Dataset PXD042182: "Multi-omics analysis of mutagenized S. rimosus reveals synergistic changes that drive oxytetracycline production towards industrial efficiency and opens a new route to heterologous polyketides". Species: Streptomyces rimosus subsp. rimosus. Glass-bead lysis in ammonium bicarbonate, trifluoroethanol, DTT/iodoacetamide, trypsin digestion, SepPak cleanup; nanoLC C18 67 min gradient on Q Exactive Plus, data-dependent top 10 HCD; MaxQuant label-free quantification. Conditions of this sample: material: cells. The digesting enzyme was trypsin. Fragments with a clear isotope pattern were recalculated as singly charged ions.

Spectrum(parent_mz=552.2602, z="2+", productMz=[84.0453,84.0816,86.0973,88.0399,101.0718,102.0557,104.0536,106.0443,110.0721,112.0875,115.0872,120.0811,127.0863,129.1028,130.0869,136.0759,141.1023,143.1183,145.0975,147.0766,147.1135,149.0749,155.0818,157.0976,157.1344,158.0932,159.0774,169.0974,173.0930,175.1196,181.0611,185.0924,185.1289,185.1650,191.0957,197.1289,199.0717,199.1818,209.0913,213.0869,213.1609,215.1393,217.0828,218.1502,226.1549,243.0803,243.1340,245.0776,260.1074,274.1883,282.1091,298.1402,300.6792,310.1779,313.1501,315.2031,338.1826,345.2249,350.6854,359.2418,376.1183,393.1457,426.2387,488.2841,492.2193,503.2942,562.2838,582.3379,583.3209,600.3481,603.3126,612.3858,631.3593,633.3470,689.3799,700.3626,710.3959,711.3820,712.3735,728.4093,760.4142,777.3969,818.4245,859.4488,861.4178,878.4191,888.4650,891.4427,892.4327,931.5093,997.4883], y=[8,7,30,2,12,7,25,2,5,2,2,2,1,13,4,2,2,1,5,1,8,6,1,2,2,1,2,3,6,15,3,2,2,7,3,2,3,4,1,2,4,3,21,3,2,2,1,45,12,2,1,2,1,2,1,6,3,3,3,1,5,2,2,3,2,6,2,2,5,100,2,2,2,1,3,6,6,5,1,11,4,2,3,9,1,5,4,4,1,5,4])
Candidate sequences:
- DEMQPGTGIR (confidence 99%)
Modifications: none
Formula: C44H74N14O17S
Precursor error: -1.7 ppm
Matched intensity: 63%
Backbone bonds with an ion: 6 of 9
Organism: Streptomyces rimosus
Matched peaks:
- y1, 175.1196
- y3, 345.2249
- y5, 503.2942
- y6, 600.3481
- y6 2+, 300.6792
- y7, 728.4093
- y8, 859.4488
- b2, 245.0776
- b3, 376.1183
- y1-NH3, 158.0932
- y6-H2O, 582.3379
- y6-NH3, 583.3209
- y7-H2O, 710.3959
- y7-NH3, 711.3820
- a1, 88.0399
- a2, 217.0828
- internal PG-CO, 127.0863
- internal PG, 155.0818
- internal GT, 159.0774
- internal MQ, 260.1074
- internal PGTG, 313.1501
- internal PGTGI, 426.2387
- immonium E-H2O, 84.0453
- immonium L/I, 86.0973
- immonium Q, 101.0718
- immonium E, 102.0557
- immonium M, 104.0536
- immonium R-NH3, 112.0875